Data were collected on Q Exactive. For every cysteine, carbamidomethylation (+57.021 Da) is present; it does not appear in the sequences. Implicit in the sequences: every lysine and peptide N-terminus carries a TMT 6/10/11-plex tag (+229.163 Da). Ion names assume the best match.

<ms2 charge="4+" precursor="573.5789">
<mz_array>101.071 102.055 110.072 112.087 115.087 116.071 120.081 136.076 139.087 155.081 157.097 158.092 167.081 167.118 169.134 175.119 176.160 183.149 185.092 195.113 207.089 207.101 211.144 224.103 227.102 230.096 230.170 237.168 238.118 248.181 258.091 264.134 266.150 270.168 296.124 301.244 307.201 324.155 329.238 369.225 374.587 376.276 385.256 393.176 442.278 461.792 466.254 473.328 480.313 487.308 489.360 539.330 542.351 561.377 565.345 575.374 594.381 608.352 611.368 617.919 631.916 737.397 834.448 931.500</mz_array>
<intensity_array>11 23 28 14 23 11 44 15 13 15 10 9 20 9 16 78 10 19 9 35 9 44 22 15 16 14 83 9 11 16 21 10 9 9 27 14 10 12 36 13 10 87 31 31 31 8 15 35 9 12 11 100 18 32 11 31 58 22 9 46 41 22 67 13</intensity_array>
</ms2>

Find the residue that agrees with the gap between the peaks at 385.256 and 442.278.
The observed gap, 57.022, agrees with the residue mass of glycine (G), 57.021.

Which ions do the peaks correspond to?
102.055 imm. E; 112.087 imm. R-NH3; 158.092 y1-NH3; 175.119 y1; 230.170 tag ion; 270.168 y5²⁺; 324.155 internal PPE; 385.256 y3; 442.278 y4; 461.792 b7-NH3²⁺; 466.254 y9-H3PO4²⁺; 539.330 y5; 575.374 b9²⁺; 608.352 y6-H3PO4; 631.916 b10²⁺; 737.397 y7-H3PO4; 834.448 y8-H3PO4; 931.500 y9-H3PO4

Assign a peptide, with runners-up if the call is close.
RGGGLRLPLLPPES(ph)PGPLR (confidence 99%)

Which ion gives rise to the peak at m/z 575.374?
The peak at m/z 575.374 is the ion b9²⁺, which here means the first 9 residues (RGGGLRLPL), charge 2+.

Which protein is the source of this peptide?
Protein scribble homolog (SCRIB, Q14160), residues 840 to 858.